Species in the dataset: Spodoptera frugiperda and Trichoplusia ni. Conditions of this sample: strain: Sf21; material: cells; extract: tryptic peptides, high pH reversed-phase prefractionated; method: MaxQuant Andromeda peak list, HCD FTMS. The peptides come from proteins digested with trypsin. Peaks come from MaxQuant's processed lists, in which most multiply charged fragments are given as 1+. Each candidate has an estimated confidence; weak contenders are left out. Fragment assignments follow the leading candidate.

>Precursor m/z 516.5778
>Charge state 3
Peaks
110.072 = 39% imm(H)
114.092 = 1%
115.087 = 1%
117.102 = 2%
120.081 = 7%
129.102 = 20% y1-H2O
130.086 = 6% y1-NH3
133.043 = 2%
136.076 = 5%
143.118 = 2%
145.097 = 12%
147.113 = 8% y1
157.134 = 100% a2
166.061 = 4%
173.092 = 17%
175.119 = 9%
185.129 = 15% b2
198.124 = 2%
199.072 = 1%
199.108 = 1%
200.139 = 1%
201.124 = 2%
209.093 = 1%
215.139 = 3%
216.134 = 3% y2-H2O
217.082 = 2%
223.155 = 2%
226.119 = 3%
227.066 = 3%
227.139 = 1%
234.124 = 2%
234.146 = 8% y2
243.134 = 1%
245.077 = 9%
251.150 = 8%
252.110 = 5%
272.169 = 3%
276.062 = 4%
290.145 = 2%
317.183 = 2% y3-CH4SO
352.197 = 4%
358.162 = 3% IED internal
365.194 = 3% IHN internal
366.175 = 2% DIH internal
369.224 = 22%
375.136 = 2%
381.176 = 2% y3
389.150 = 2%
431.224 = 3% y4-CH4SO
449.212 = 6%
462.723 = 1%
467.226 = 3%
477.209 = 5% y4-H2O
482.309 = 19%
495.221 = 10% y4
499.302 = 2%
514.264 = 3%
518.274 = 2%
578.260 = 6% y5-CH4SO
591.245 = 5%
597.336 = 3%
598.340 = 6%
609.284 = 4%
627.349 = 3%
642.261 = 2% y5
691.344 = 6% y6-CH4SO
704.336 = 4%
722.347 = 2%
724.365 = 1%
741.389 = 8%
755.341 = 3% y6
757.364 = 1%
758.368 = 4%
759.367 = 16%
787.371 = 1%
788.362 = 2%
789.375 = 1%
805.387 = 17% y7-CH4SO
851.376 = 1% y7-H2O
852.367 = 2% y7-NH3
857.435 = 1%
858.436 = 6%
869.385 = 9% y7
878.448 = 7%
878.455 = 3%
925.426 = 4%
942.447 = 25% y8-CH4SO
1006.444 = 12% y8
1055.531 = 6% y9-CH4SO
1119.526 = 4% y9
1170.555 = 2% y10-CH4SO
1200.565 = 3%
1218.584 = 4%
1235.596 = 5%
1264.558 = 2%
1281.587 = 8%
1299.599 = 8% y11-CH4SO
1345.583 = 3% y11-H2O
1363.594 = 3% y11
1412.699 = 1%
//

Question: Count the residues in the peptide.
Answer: A total of 13 residues.

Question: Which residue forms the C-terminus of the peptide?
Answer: K (lysine).

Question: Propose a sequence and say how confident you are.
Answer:
  AIEDIHNLM[+15.9949]NM[+15.9949]SK (prob. 0.99)

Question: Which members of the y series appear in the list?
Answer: y1, y2, y3, y4, y5, y6, y7, y8, y9 and y11.

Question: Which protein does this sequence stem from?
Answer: Eukaryotic translation initiation factor 3 subunit A (LOC118274470, A0A9R0DT39, Spodoptera frugiperda), residues 254 to 266; it is shared, with other genes numbering 2.